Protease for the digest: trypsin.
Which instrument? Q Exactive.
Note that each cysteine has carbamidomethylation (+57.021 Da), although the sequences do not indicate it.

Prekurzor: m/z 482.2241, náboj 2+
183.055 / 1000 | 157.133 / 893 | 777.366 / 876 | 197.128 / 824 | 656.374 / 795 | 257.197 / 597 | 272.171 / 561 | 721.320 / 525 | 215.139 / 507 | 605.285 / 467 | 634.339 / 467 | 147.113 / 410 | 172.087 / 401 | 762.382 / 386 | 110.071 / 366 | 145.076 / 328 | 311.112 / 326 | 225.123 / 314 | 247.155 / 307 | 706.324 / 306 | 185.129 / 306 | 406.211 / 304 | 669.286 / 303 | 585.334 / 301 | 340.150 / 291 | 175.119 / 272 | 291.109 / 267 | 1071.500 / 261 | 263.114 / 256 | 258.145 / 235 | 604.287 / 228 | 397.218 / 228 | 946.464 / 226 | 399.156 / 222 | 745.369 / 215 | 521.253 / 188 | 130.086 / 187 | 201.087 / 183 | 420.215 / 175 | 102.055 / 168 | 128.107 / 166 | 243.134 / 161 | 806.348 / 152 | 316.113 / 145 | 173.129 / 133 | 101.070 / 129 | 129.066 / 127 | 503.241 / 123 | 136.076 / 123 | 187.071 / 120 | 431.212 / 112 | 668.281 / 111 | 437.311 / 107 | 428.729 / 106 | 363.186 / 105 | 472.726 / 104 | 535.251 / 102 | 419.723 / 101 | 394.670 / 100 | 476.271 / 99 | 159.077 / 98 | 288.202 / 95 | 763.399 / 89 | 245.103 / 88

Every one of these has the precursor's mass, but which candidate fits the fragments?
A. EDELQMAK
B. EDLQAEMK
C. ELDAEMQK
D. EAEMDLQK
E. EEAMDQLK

Final answer: C, ELDAEMQK. A count of matched b and y ions gives 1 for A, 1 for B, 5 for C, 2 for D and 1 for E.

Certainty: 95%
Assignments:
* 721.320 = y6
* 215.139 = a2
* 147.113 = y1
* 225.123 = b2-H2O
* 406.211 = y3
* 340.150 = b3-H2O
* 258.145 = y2-NH3
* 130.086 = y1-NH3
* 102.055 = a1
* 243.134 = b2
* 101.070 = immonium Q
* 535.251 = y4